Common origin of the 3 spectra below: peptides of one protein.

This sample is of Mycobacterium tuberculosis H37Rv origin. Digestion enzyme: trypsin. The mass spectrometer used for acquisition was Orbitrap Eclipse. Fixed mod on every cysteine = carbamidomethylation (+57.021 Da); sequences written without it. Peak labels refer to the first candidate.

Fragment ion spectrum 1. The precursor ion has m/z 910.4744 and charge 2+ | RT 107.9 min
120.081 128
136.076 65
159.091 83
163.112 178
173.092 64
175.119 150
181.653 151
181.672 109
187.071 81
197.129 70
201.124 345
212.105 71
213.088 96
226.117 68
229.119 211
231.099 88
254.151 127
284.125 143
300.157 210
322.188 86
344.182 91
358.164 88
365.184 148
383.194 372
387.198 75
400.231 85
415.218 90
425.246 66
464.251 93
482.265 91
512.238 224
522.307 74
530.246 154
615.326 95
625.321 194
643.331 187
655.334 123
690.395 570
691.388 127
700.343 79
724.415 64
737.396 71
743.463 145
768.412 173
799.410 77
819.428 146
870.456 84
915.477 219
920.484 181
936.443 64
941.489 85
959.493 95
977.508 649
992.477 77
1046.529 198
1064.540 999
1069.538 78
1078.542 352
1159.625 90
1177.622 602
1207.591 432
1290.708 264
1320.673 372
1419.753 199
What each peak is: 120.081 = imm(F), 173.092 = AT internal, 175.119 = y1, 201.124 = a2, 213.088 = TE-H2O internal, 229.119 = b2, 231.099 = TE internal, 300.157 = b3, 322.188 = y2, 344.182 = TEL internal, 383.194 = b4-H2O, 415.218 = IATE internal, 512.238 = b5-H2O, 522.307 = y4, 530.246 = b5, 625.321 = b6-H2O, 643.331 = b6, 690.395 = y6, 920.484 = y8, 959.493 = y9-H2O, 977.508 = y9, 1046.529 = y10-H2O, 1064.540 = y10, 1177.622 = y11, 1290.708 = y12, 1419.753 = y13
Call: DIATELLSGTEPATVFR
Certainty: confident, 99%
Lower-ranked matches: -

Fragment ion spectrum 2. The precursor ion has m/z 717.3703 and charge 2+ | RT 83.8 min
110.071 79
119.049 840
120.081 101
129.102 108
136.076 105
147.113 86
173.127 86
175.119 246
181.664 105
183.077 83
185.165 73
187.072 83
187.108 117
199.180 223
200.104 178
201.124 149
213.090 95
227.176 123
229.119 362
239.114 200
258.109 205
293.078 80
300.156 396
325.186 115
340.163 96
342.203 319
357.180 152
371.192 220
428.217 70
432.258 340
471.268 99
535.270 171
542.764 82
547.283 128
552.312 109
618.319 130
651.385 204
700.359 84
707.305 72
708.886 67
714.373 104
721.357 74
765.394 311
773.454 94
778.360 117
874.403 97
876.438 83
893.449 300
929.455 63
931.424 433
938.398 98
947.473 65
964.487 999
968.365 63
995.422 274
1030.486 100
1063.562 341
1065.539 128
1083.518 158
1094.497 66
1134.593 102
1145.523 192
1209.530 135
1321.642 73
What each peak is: 120.081 = imm(F), 175.119 = y1, 201.124 = a2, 229.119 = b2, 258.109 = DAA internal, 300.156 = b3, 357.180 = DAAV internal, 371.192 = b4, 432.258 = y4, 547.283 = y5, 618.319 = y6, 765.394 = y7, 893.449 = y8, 964.487 = y9, 1063.562 = y10, 1134.593 = y11
Call: IDAAVAQFADSGLR
Certainty: confident, 99%
Lower-ranked matches: -
Further peaks fit a co-eluting peptide: LLDVGCGWGGM(ox)VR (2+, m/z 718.34): 227.176 = b2, 342.203 = b3, 535.270 = y5, 938.398 = y8, 995.422 = y9

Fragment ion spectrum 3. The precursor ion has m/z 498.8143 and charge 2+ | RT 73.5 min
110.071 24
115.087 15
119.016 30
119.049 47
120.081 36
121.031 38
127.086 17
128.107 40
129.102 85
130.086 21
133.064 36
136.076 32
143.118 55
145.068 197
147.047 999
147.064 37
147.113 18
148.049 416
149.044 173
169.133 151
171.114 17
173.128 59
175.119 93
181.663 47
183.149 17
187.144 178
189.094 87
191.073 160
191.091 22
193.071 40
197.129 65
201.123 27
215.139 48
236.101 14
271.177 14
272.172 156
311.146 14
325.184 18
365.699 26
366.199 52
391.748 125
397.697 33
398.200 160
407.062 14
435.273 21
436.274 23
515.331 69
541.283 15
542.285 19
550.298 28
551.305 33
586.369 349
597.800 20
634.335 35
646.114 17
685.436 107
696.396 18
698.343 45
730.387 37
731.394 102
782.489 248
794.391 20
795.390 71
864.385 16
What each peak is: 175.119 = y1, 187.144 = a2, 197.129 = b2-H2O, 215.139 = b2, 271.177 = y2-NH3, 391.748 = y8 2+, 515.331 = y5, 586.369 = y6, 685.436 = y7, 782.489 = y8
Call: TIPVAGAVLR
Certainty: confident, 99%
Lower-ranked matches: -

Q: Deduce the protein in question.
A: Oxygen sensor histidine kinase response regulator DevS/DosS (devS, P9WGK3).

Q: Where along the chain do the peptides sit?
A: DIATELLSGTEPATVFR (221-237), TIPVAGAVLR (287-296), IDAAVAQFADSGLR (460-473).

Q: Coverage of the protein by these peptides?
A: The sequence coverage is 41 of 578 residues, equal to 7%.